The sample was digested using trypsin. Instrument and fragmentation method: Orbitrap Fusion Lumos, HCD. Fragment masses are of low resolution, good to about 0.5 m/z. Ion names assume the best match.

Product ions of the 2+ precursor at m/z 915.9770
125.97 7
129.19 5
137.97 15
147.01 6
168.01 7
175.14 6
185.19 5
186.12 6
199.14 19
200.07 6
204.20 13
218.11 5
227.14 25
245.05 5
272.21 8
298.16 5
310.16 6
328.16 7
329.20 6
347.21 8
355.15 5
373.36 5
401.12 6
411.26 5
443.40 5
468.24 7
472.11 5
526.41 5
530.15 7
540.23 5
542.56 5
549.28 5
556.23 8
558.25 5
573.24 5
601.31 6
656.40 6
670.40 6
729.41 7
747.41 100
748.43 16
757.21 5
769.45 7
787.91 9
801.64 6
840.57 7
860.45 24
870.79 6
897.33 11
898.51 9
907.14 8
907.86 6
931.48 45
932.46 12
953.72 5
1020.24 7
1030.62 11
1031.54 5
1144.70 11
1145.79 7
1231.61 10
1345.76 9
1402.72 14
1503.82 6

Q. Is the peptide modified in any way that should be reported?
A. Nope.

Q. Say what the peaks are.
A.
m/z 129.19: y1-H2O
m/z 147.01: y1
m/z 199.14: a2
m/z 218.11: y2
m/z 227.14: b2
m/z 310.16: b3-H2O
m/z 328.16: b3
m/z 347.21: y3
m/z 411.26: b4-H2O
m/z 468.24: b5-H2O
m/z 549.28: y5
m/z 670.40: b7-NH3
m/z 729.41: y7-H2O
m/z 747.41: y7
m/z 748.43: y7 M+1
m/z 860.45: y8
m/z 907.14: p-H2O++
m/z 931.48: y9
m/z 932.46: y9 M+1
m/z 1030.62: y10
m/z 1031.54: y10 M+1
m/z 1144.70: y11
m/z 1145.79: y11 M+1
m/z 1231.61: y12
m/z 1345.76: y13
m/z 1402.72: y14
m/z 1503.82: y15

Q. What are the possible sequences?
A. {"LLTTGNSNVALPTSDEAK": "near certain"}

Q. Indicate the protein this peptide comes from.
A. Neuronal-specific septin-3 (Septin3, A0A571BE69), residues 345 to 362.

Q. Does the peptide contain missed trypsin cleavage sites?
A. None were missed.